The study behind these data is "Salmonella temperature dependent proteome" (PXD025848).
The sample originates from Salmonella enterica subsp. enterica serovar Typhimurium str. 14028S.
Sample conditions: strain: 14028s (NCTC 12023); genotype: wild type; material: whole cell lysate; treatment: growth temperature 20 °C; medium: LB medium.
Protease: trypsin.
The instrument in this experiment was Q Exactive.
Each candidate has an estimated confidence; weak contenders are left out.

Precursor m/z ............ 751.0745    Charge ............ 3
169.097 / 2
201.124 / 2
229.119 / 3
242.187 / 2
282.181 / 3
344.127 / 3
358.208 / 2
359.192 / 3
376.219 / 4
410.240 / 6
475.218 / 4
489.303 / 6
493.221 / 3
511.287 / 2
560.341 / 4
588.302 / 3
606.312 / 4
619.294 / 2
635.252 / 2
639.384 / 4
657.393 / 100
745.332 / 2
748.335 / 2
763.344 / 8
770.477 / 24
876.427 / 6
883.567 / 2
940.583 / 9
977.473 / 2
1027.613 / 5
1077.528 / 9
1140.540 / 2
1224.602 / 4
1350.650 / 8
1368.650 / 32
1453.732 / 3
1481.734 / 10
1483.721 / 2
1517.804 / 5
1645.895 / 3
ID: LDYTLKPMDFSGIIPALQTK
Posterior probability: 99%
Modifications: none; Formula: C104H167N23O30S; Mass error: +2.1 ppm; Matched intensity: 90%; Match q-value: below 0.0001; Order taken from the database: L1-D2, Y3-L5, P7-D9, Q18-K20
Assigned peaks:
376.219,y3 +QTK
489.303,y4 +L
560.341,y5 +A
657.393,y6 +P
770.477,y7 +I
883.567,y8 +I
940.583,y9 +G
1027.613,y10 +S
1517.804,y14
1645.895,y15 +K
229.119,b2 +LD
606.312,b5 +YTL
1077.528,b9
1224.602,b10 +F
1368.650,b12 +SG
1481.734,b13 +I
358.208,y3-H2O
359.192,y3-NH3
639.384,y6-H2O
475.218,b4-H2O
588.302,b5-H2O
1350.650,b12-H2O
201.124,a2
1453.732,a13
169.097,int. PA
242.187,int. LK
282.181,int. IPA
344.127,int. PMD
410.240,int. PALQ
511.287,int. PALQT
635.252,int. PMDFSG